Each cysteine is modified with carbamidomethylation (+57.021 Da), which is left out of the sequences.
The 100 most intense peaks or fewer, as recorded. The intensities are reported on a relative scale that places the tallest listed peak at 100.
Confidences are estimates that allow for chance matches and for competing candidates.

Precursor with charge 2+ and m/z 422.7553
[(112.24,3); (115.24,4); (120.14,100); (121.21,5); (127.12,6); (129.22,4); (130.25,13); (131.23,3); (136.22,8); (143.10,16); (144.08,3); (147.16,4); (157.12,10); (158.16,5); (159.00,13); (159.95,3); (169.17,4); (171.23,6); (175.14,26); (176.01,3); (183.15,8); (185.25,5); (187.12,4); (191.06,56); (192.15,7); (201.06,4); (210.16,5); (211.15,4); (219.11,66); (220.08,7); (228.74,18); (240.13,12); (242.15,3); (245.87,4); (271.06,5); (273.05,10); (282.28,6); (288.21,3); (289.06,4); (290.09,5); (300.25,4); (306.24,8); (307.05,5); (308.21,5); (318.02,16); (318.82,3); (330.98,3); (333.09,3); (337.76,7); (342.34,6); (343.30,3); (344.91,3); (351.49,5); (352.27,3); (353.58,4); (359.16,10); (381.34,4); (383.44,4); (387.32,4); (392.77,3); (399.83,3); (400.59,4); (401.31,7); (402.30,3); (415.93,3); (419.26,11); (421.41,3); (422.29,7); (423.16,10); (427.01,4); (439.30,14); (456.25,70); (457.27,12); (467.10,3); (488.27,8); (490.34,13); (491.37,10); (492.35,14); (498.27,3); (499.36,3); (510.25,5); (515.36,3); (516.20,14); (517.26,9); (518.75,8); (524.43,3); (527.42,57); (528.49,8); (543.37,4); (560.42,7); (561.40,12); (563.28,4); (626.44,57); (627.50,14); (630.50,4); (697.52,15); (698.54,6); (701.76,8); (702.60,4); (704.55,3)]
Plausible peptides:
  FAVAPLAR: 0.99
Formula: C40H65N11O9
Calculated mass: 843.4967 Da
Share of listed intensity explained: 45%
Bond coverage: 6 of 7
Protein's organism: Methylorubrum extorquens
Observed mass: 843.496 Da
Stretches of unproven order: L6-A7
Matched peaks:
m/z 157.12: y1-H2O
m/z 175.14: y1
m/z 191.06: a2
m/z 201.06: b2-H2O
m/z 219.11: b2
m/z 228.74: y4++
m/z 300.25: b3-H2O
m/z 318.02: b3
m/z 359.16: y3
m/z 439.30: y4-NH3
m/z 456.25: y4
m/z 457.27: y4 isotope
m/z 527.42: y5
m/z 528.49: y5 isotope
m/z 626.44: y6
m/z 627.50: y6 isotope
m/z 697.52: y7
m/z 698.54: y7 isotope

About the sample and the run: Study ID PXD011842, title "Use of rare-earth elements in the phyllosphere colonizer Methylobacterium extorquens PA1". The analysed material came from Methylorubrum extorquens PA1. The digesting enzyme was trypsin. Spectra were recorded on Orbitrap Fusion using HCD fragmentation. Fragment masses are of low resolution, good to about 0.5 m/z.